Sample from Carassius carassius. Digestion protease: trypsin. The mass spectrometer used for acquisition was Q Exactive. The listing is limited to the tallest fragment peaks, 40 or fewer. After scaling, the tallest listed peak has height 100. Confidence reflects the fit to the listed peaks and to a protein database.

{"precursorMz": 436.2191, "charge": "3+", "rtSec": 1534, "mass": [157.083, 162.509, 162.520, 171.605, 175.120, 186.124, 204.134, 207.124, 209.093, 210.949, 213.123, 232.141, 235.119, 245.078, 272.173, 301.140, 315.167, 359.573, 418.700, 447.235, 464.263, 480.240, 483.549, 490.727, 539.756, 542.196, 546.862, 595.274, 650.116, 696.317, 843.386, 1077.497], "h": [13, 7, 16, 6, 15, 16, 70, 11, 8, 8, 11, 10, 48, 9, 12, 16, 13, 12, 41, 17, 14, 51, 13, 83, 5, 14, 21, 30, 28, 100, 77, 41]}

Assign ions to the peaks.
186.124 y2-H2O | 204.134 y2 | 207.124 int(PH-CO) | 213.123 b2-NH3 | 235.119 int(PH) | 315.167 y3-H2O | 447.235 b4-NH3 | 464.263 b4 | 480.240 y4 | 490.727 y8++ | 595.274 y5 | 696.317 y6 | 843.386 y7 | 1077.497 y9

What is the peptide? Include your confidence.
KTPHFTDFEGK
How sure: 99%

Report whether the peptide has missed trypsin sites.
Count: 1. Location: after K1.

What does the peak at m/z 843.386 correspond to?
The identity of the m/z 843.386 peak is y7: the last 7 residues (FTDFEGK), charge 1+.

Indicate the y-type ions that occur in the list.
y2, y4, y5, y6, y7, y8 and y9.